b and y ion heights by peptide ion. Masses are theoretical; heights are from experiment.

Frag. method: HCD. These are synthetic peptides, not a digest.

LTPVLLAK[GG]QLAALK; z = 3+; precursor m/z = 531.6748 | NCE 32
147.113,32.0 "y(1)"
215.139,79.0 "b(2)"
260.197,25.0 "y(2)"
322.211,2.0 "y(6) 2+"
331.234,33.0 "y(3)"
402.271,47.0 "y(4)"
411.260,4.0 "b(4)"
443.279,14.0 "y(7) 2+"
475.805,3.0 "b(8) 2+"
478.798,22.0 "y(8) 2+"
515.355,45.0 "y(5)"
524.344,5.0 "b(5)"
535.340,20.0 "y(9) 2+"
591.882,37.0 "y(10) 2+"
641.416,10.0 "y(11) 2+"
643.414,53.0 "y(6)"
689.943,100.0 "y(12) 2+"
708.465,2.0 "b(7)"
740.466,9.0 "y(13) 2+"
885.552,28.0 "y(7)"
956.589,58.0 "y(8)"
1069.673,45.0 "y(9)"
1182.757,36.0 "y(10)"
1281.825,4.0 "y(11)"

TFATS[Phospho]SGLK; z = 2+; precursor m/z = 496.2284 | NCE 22
147.113,4.0 "y(1)"
249.123,46.0 "b(2)"
317.218,1.0 "y(3)"
320.160,9.0 "b(3)"
372.170,3.0 "y(7) 2+"
404.250,4.0 "y(4)"
445.705,9.0 "y(8) 2+"
571.249,4.0 "y(5)"
672.296,11.0 "y(6)"
743.333,100.0 "y(7)"
890.402,4.0 "y(8)"

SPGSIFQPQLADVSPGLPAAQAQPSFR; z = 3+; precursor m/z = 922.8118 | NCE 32
175.119,6.0 "y(1)"
185.092,4.0 "b(2)"
242.114,10.0 "b(3)"
329.146,3.0 "b(4)"
442.230,5.0 "b(5)"
506.272,28.0 "y(4)"
536.780,24.0 "y(10) 2+"
589.298,5.0 "b(6)"
593.322,3.0 "y(11) 2+"
634.331,8.0 "y(5)"
670.359,15.0 "y(13) 2+"
705.368,12.0 "y(6)"
713.875,2.0 "y(14) 2+"
717.357,23.0 "b(7)"
833.426,10.0 "y(7)"
904.464,15.0 "y(8)"
942.468,8.0 "b(9)"
975.501,10.0 "y(9)"
1055.552,8.0 "b(10)"
1072.553,100.0 "y(10)"
1126.589,6.0 "b(11)"
1185.637,3.0 "y(11)"
1241.616,10.0 "b(12)"
1242.659,10.0 "y(12)"
1291.672,1.0 "y(25) 2+"
1339.712,23.0 "y(13)"
1340.684,18.0 "b(13)"
1426.744,6.0 "y(14)"
1427.717,10.0 "b(14)"

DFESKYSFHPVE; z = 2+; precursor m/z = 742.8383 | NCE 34
148.060,39.0 "y(1)"
247.129,25.0 "y(2)"
263.103,50.0 "b(2)"
344.182,100.0 "y(3)"
392.145,21.0 "b(3)"
479.177,8.0 "b(4)"
481.241,17.0 "y(4)"
503.753,4.0 "y(8) 2+"
547.269,8.0 "y(9) 2+"
571.251,21.0 "b(9) 2+"
619.777,6.0 "b(10) 2+"
628.309,5.0 "y(5)"
685.325,14.0 "y(11) 2+"
715.341,15.0 "y(6)"
770.336,9.0 "b(6)"
857.368,5.0 "b(7)"
878.404,24.0 "y(7)"
1004.436,11.0 "b(8)"
1006.499,12.0 "y(8)"
1093.531,15.0 "y(9)"
1141.495,26.0 "b(9)"
1222.574,8.0 "y(10)"

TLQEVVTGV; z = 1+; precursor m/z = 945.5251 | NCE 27
215.139,8.0 "b(2)"
276.155,9.0 "y(3)"
343.198,27.0 "b(3)"
375.224,4.0 "y(4)"
472.240,85.0 "b(4)"
474.292,4.0 "y(5)"
571.309,100.0 "b(5)"
603.335,3.0 "y(6)"
670.377,41.0 "b(6)"
731.393,4.0 "y(7)"
771.425,18.0 "b(7)"
828.446,8.0 "b(8)"

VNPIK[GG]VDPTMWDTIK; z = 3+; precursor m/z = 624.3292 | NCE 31
147.113,10.0 "y(1)"
214.119,49.0 "b(2)"
260.197,5.0 "y(2)"
311.171,3.0 "b(3)"
361.245,7.0 "y(3)"
397.199,2.0 "y(6) 2+"
424.255,3.0 "b(4)"
476.271,9.0 "y(4)"
496.250,31.0 "y(8) 2+"
553.763,2.0 "y(9) 2+"
662.351,28.0 "y(5)"
666.393,4.0 "b(5)"
724.366,23.0 "y(11) 2+"
765.462,2.0 "b(6)"
780.908,7.0 "y(12) 2+"
793.391,25.0 "y(6)"
829.435,100.0 "y(13) 2+"
880.489,3.0 "b(7)"
886.456,2.0 "y(14) 2+"
894.439,15.0 "y(7)"
991.492,51.0 "y(8)"
1106.519,22.0 "y(9)"
1205.587,15.0 "y(10)"
1447.725,5.0 "y(11)"

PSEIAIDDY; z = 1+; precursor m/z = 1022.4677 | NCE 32
182.081,4.0 "y(1)"
185.092,21.0 "b(2)"
297.108,4.0 "y(2)"
314.135,100.0 "b(3)"
412.135,3.0 "y(3)"
427.219,49.0 "b(4)"
498.256,58.0 "b(5)"
525.219,2.0 "y(4)"
611.340,6.0 "b(6)"
726.367,3.0 "b(7)"
841.394,2.0 "b(8)"

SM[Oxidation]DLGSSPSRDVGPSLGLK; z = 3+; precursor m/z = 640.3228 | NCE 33
147.113,15.0 "y(1)"
235.075,25.0 "b(2)"
260.197,6.0 "y(2)"
317.218,16.0 "y(3)"
350.102,44.0 "b(3)"
430.302,5.0 "y(4)"
463.186,2.0 "b(4)"
613.349,15.0 "y(12) 2+"
614.387,4.0 "y(6)"
656.865,12.0 "y(13) 2+"
671.409,8.0 "y(7)"
700.381,14.0 "y(14) 2+"
728.891,100.0 "y(15) 2+"
770.477,5.0 "y(8)"
785.433,37.0 "y(16) 2+"
842.947,76.0 "y(17) 2+"
885.504,2.0 "y(9)"
1225.690,3.0 "y(12)"

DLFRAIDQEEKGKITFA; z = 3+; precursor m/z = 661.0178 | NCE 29
229.118,22.0 "b(2)"
237.123,83.0 "y(2)"
338.171,14.0 "y(3)"
376.187,8.0 "b(3)"
382.737,15.0 "y(7) 2+"
416.222,5.0 "b(7) 2+"
447.258,16.0 "y(8) 2+"
480.251,6.0 "b(8) 2+"
511.779,3.0 "y(9) 2+"
532.288,11.0 "b(4)"
544.772,10.0 "b(9) 2+"
575.809,54.0 "y(10) 2+"
603.325,26.0 "b(5)"
633.322,8.0 "y(11) 2+"
636.372,32.0 "y(6)"
689.864,5.0 "y(12) 2+"
701.852,9.0 "b(12) 2+"
716.409,40.0 "b(6)"
725.383,6.0 "y(13) 2+"
764.466,24.0 "y(7)"
765.899,38.0 "b(13) 2+"
803.433,4.0 "y(14) 2+"
822.441,51.0 "b(14) 2+"
831.436,100.0 "b(7)"
872.965,71.0 "b(15) 2+"
876.968,9.0 "y(15) 2+"
893.509,14.0 "y(8)"
933.510,8.0 "y(16) 2+"
946.499,7.0 "b(16) 2+"
959.495,19.0 "b(8)"
1022.552,4.0 "y(9)"
1088.537,24.0 "b(9)"
1217.580,17.0 "b(10)"